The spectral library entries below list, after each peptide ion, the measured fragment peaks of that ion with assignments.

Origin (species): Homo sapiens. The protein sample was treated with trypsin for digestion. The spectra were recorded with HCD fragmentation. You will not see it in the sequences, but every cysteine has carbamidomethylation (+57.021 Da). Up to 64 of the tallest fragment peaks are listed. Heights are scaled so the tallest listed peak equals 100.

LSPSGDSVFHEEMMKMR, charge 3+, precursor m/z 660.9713
110.072	7	imm. H
120.081	12	imm. F
125.107	6	?
127.087	7	?
129.102	5	?
136.076	14	?
147.113	4	?
155.118	5	?
157.097	18	int(SP-28)
167.081	3	int(SP-18)
173.129	30	a2
175.119	9	y1
185.092	20	int(SP)
187.086	5	?
197.128	4	?
201.123	25	b2
234.144	4	?
258.161	6	?
286.155	4	?
292.128	5	?
306.158	5	y2
357.140	15	int(PSGD)
389.184	5	?
434.253	6	y3
478.708	5	?
525.231	5	?
543.235	4	?
546.240	7	y8^2
565.299	8	y4
588.262	4	?
594.266	100	y15^3
619.780	9	y9^2
620.309	6	?
621.321	4	?
623.277	5	y16^3
654.969	4	parent-18^3
690.304	4	?
692.338	4	?
696.335	11	y5
712.827	13	y11^2
767.383	13	?
770.343	5	y12^2
785.052	7	?
798.853	27	y13^2
807.362	9	y6-18
825.372	12	y6
827.370	5	?
833.862	3	y14-17^2
839.380	6	?
842.366	40	y14^2
847.375	5	?
847.878	6	?
877.459	4	?
880.469	6	?
881.890	4	y15-18^2
890.894	45	y15^2
934.409	4	y16^2
935.416	5	?
939.411	3	?
954.419	13	y7
1005.479	4	?
1091.481	11	y8
1098.483	5	?
1238.559	8	y9
Confidence: 0.99

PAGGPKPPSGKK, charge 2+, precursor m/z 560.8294
102.056	10	?
110.072	21	?
112.088	17	?
129.103	100	y1-18
130.087	46	y1-17
141.103	53	a2
147.113	89	y1
157.109	8	?
166.062	8	?
169.098	37	b2
175.120	11	?
186.124	11	int(GK)
204.135	9	?
213.088	9	?
218.151	37	?
226.120	16	b3
226.155	24	int(PK)
231.098	10	?
234.146	30	?
258.145	25	?
260.197	24	?
268.051	14	?
273.135	10	?
275.209	8	y2
276.156	18	?
276.183	11	?
283.141	23	b4
284.102	10	?
301.130	72	?
321.204	19	?
326.171	18	?
331.235	17	?
344.183	14	?
349.173	20	?
388.222	13	?
397.256	7	?
414.215	36	?
418.220	9	?
435.245	10	?
445.244	32	?
462.258	7	?
467.265	25	int(PPSGK)
476.784	33	y10^2
487.776	37	b11^2
496.779	9	?
508.293	20	b6
512.304	51	y11^2
516.316	9	y5
517.299	14	?
535.244	9	?
542.251	11	?
543.319	44	?
551.825	18	parent-18^2
552.325	18	parent-18^2+i
613.370	54	y6
806.453	14	?
838.512	12	y8
846.445	10	b10
877.497	12	?
895.524	8	?
952.560	30	y10
974.547	22	b11
992.551	7	?
1023.596	20	y11
Confidence: 0.99

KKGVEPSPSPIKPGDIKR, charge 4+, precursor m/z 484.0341
104.053	10	?
115.087	7	?
120.081	7	?
129.102	83	b2^2
130.087	6	?
136.076	14	?
147.113	10	?
157.097	24	int(GV)
167.081	6	int(PS-18)
173.128	8	?
175.119	23	y1
183.149	20	int(PI-28)
185.092	26	int(PS)
199.181	6	?
201.123	7	?
203.121	27	?
204.137	9	?
208.653	7	y3^2
209.092	7	?
211.144	12	int(PI)
231.116	7	?
233.131	11	?
235.144	10	?
242.186	5	int(IK)
320.194	5	b6^2
339.239	9	int(PIK)
343.203	10	y6^2
349.714	8	?
363.710	8	b7^2
403.243	15	y11^3
407.250	17	y7^2
416.297	15	y3
451.741	5	?
460.287	8	?
512.319	47	y9^2
515.318	13	?
517.260	18	?
542.330	18	b5
555.834	20	y10^2
560.826	11	b11^2
574.337	6	?
575.317	12	?
588.346	7	y5
595.856	5	?
597.856	6	?
604.361	32	y11^2
625.298	6	?
636.819	12	?
639.369	7	y12-17^2
647.877	7	y12^2
668.818	17	?
685.398	100	y6
703.373	11	?
705.354	15	?
708.406	8	b7-18
726.414	15	b7
735.345	34	?
786.424	6	?
813.492	20	y7
834.411	5	?
926.576	6	y8
978.417	7	?
979.421	12	?
1023.627	7	y9
Confidence: 0.99

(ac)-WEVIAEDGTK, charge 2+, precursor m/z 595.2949
120.082	3	?
129.103	7	y1-18
130.066	9	?
136.077	5	?
147.114	7	y1
159.093	8	imm. W
167.057	3	?
170.061	2	?
175.120	8	?
183.114	2	?
185.166	2	?
187.088	9	?
187.146	7	?
197.130	3	?
201.104	52	a1
201.125	10	int(EV-28)
213.088	2	?
215.140	3	?
229.099	100	b1
229.119	7	int(EV)
239.097	11	?
240.097	2	?
241.085	8	?
248.162	5	y2
274.188	2	?
284.011	6	?
285.011	13	?
287.009	8	?
298.178	2	?
299.064	10	?
301.061	6	?
305.184	24	y3
324.194	2	?
355.072	30	?
357.070	33	?
358.069	6	?
358.142	77	b2
367.195	2	y7^2
405.547	3	?
420.212	18	y4
420.997	2	?
429.216	5	a3
454.977	5	?
456.179	2	?
457.212	25	b3
457.272	2	?
474.185	2	?
517.315	2	?
531.244	7	y5-18
549.255	24	y5
570.299	2	b4
602.286	5	y6-18
620.293	75	y6
629.396	3	?
630.400	6	?
715.365	3	y7-18
733.378	83	y7
758.444	3	?
759.446	7	?
825.339	2	?
832.448	44	y8
943.485	6	y9-18
961.491	27	y9
973.581	13	?
Confidence: 0.99

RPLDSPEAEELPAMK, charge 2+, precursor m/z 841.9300
129.103	5	y1-18
130.086	3	y1-17
136.077	6	?
141.102	2	?
147.114	6	y1
169.098	6	?
185.092	3	?
213.089	30	?
251.103	4	?
253.120	18	?
278.155	11	y2
279.100	17	?
282.183	4	int(LPA)
300.139	3	int(PAM)
312.157	2	?
348.158	4	?
368.149	4	?
376.153	27	?
378.129	3	?
378.171	5	?
440.170	5	?
446.247	37	y4
447.190	10	?
457.740	4	?
465.201	100	?
475.222	3	?
482.275	15	b4
496.209	2	?
498.245	4	b9^2
499.326	6	?
553.255	4	?
559.330	6	y5
562.769	10	b10^2
564.270	9	?
598.396	2	?
608.237	3	?
619.307	4	b11^2
624.294	2	?
654.244	10	?
667.842	3	b12^2
700.357	4	?
703.366	4	b13^2
725.317	5	?
753.309	3	?
795.407	4	b7
812.410	3	?
832.928	7	parent-18^2
833.426	8	parent-17^2
866.450	3	b8
888.466	2	y8
914.477	11	?
995.484	5	b9
1013.551	3	?
1096.544	2	y10-18
1124.531	23	b10
1201.586	6	y11
1209.619	8	a11
1220.603	2	b11-17
1237.618	30	b11
1405.708	7	b13
1406.688	3	?
1508.768	2	?
1536.738	4	b14
1537.761	3	?
Confidence: 0.99

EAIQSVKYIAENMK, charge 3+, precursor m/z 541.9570
110.073	8	?
120.082	15	?
129.103	58	y1-18
130.087	6	y1-17
136.077	36	imm. Y
147.114	13	y1
155.083	11	?
157.099	8	?
159.114	6	?
173.093	15	a2
175.120	5	?
183.078	11	b2-18
185.094	17	?
198.089	8	?
201.088	15	b2
233.167	18	?
242.152	14	int(IQ)
249.162	7	?
261.162	6	?
268.168	16	?
278.156	12	y2
284.011	7	?
296.163	18	b3-18
313.190	6	int(AIQ)
315.133	10	int(AEN)
320.695	50	?
360.685	8	?
373.224	6	?
375.172	6	y3-17
382.215	8	?
392.199	19	y3
412.738	37	?
424.222	14	b4-18
431.564	8	?
478.270	6	int(SVKY)
493.244	10	?
493.287	6	?
498.767	24	y8^2
503.234	6	y4-18
511.255	8	b5-18
521.243	17	y4
548.300	6	y9^2
589.301	7	?
591.818	33	y10^2
592.279	100	y5
610.325	6	b6-18
626.364	8	?
638.330	8	?
640.383	46	?
646.842	27	y11-18^2
647.336	53	y11-17^2
655.847	25	y11^2
705.367	37	y6
712.392	18	y12^2
727.411	11	?
747.391	6	?
757.399	7	?
824.469	51	?
868.429	44	y7
883.471	7	?
888.505	9	?
901.486	32	b8-18
983.461	6	?
996.525	14	y8
Confidence: 0.99